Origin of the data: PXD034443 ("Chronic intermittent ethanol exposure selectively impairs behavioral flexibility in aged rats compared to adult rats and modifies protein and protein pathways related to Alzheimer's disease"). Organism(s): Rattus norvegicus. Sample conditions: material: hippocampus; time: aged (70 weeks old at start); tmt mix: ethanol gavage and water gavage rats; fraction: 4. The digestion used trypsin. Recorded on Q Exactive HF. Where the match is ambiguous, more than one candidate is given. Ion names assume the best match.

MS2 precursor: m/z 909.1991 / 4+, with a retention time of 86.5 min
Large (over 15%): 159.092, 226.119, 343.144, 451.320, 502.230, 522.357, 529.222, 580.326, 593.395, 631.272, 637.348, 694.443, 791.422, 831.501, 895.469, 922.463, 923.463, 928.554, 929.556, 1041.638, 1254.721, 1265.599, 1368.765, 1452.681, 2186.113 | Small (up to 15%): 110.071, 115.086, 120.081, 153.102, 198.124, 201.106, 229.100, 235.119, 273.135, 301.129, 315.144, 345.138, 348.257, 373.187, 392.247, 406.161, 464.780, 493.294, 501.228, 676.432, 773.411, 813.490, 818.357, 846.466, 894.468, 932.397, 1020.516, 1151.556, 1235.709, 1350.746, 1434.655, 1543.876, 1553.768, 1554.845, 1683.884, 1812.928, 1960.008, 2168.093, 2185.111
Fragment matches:
451.320 y1 +K[TMTpro]
522.357 y2 +A
593.395 y3 +A
694.443 y4 +T
831.501 y5 +H
928.554 y6 +P
464.780 y6++
1041.638 y7 +L
392.247 b1 +[TMTpro]-S
493.294 b2 +T
580.326 b3 +S
637.348 b4 +G
791.422 b6 +PG
922.463 b7 +M
676.432 y4-H2O
813.490 y5-H2O
1235.709 y9-H2O
1350.746 y10-NH3
773.411 b6-H2O
894.468 a7
343.144 PMN internal
373.187 PQF internal
406.161 FEE internal
502.230 PQFE internal
529.222 PMNW internal
631.272 PQFEE internal
110.071 imm H
120.081 imm F
159.092 imm W
Candidate: [TMTpro]-STSGPGMPMNWPQFEEWNPDLPHTAAK[TMTpro] 0.99
Modified residues: a TMTpro tag on the N-terminus and a TMTpro tag on K27
Theoretical neutral mass: 3632.7678 Da
Error: -0.1 ppm
Intensity explained: 50%
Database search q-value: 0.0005
Precursor neutral mass: 3632.767 Da